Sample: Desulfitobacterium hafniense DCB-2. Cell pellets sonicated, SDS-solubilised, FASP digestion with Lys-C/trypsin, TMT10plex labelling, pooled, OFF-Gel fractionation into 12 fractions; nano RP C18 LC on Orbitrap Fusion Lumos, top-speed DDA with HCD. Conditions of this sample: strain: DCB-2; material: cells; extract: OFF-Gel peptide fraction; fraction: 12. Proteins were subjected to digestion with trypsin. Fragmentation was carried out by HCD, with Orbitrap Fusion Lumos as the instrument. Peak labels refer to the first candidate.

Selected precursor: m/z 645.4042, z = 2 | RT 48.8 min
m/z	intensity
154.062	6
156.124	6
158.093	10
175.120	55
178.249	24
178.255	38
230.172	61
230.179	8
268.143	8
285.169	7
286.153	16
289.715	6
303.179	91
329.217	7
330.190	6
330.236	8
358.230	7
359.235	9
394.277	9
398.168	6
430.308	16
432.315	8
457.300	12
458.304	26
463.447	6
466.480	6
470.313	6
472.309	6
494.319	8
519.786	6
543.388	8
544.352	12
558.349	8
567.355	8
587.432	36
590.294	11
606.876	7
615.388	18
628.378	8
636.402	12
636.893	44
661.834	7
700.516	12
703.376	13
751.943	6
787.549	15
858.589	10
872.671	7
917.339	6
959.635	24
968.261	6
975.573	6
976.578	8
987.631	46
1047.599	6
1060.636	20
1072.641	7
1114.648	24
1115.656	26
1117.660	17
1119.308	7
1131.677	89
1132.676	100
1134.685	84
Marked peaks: 175.120 [y1], 303.179 [y2], 590.294 [y5], 703.376 [y6], 587.432 [b1], 700.516 [b2], 787.549 [b3], 858.589 [b4], 987.631 [b5], 494.319 [b5^2], 558.349 [b6^2], 158.093 [y1-NH3], 285.169 [y2-H2O], 286.153 [y2-NH3], 959.635 [a5], 636.402 [parent-H2O^2], 636.893 [parent-NH3^2], 230.172 [whole tag]
Hits:
- [TMT6plex]-K[TMT6plex]ISAEQR (prob. 99%)
Modified residues: a TMT 6/10/11-plex tag on the N-terminus and a TMT 6/10/11-plex tag on K1
Theoretical neutral mass: 1288.7869 Da
Error: +5.4 ppm
Intensity explained: 40%
Bonds covered: 6 of 6
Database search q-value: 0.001
Residues the ladder does not order: none